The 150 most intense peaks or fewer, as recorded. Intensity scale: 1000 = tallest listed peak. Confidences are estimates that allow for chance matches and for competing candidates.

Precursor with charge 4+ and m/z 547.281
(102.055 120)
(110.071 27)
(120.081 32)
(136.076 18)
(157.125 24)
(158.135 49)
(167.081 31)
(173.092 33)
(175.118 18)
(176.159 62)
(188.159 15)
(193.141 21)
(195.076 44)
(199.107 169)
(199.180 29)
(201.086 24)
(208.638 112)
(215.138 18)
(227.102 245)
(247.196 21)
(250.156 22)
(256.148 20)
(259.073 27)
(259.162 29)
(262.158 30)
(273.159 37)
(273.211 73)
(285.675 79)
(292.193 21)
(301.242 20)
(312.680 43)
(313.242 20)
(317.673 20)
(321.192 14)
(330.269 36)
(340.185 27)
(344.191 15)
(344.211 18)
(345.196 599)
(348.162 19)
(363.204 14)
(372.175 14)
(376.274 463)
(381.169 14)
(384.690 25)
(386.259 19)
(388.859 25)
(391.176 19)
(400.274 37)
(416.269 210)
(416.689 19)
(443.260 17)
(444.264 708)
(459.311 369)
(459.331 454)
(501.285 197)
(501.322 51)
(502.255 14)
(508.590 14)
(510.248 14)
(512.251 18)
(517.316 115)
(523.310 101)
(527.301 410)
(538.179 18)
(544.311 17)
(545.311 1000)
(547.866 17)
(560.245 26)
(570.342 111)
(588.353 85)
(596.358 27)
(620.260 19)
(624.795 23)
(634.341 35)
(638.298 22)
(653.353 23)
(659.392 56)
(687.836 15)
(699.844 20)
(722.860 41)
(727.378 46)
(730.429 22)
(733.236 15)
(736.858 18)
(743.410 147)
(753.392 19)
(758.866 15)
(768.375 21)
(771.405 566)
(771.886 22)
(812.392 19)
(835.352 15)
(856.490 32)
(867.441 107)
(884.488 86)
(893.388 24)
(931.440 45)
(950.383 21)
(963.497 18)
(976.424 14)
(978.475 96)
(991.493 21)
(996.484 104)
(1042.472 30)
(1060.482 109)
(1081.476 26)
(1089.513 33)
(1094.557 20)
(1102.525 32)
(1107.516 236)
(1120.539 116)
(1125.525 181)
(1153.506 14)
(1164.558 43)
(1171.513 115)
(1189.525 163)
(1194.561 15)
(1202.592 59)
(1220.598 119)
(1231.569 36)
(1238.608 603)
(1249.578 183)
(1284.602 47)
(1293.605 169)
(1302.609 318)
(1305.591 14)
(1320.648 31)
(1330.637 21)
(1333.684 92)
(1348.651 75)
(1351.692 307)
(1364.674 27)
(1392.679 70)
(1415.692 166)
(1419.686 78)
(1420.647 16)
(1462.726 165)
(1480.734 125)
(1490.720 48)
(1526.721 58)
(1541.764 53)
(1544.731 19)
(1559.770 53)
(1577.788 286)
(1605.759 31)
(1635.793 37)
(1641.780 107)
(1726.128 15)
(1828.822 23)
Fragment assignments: [(376.274, "y1"), (523.310, "y2"), (262.158, "y2^2+"), (381.169, "y4^2+"), (416.689, "y5^2+"), (931.440, "y6"), (1060.482, "y7"), (1189.525, "y8"), (1302.609, "y9"), (1415.692, "y10"), (1544.731, "y11"), (1641.780, "y12"), (345.196, "b1"), (444.264, "b2"), (545.311, "b3"), (771.405, "b5"), (884.488, "b6"), (459.311, "y2-CH4SO"), (768.375, "y5-CH4SO"), (384.690, "y5-CH4SO^2+"), (867.441, "y6-CH4SO"), (996.484, "y7-CH4SO"), (1042.472, "y7-H2O"), (1125.525, "y8-CH4SO"), (1171.513, "y8-H2O"), (1238.608, "y9-CH4SO"), (1284.602, "y9-H2O"), (1351.692, "y10-CH4SO"), (1480.734, "y11-CH4SO"), (1526.721, "y11-H2O"), (1577.788, "y12-CH4SO"), (812.392, "y12-H2O^2+"), (527.301, "b3-H2O"), (753.392, "b5-H2O"), (416.269, "a2"), (517.316, "a3"), (743.410, "a5"), (856.490, "a6"), (199.107, "int. TP"), (227.102, "int. PE"), (340.185, "int. PEI"), (372.175, "int. LEE"), (102.055, "E immonium")]
Call: [TMT6plex]-DVTPEILEEVAAEM[Oxidation]K[TMT6plex] with a calcium ion in place of two protons (+37.947 Da) (unlocalised)
Certainty: 90%
Other possibilities: -
Protein: Tropomodulin (NEMVEDRAFT_v1g102755, A7S397)
Protein positions: 203-217
Observed mass: 2185.095 Da

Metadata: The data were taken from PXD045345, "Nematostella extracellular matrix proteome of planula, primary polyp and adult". The sample was sourced from Nematostella vectensis. The sample: material: decellularized mesoglea (extracellular matrix). Digest: trypsin. The spectra were recorded on Q Exactive.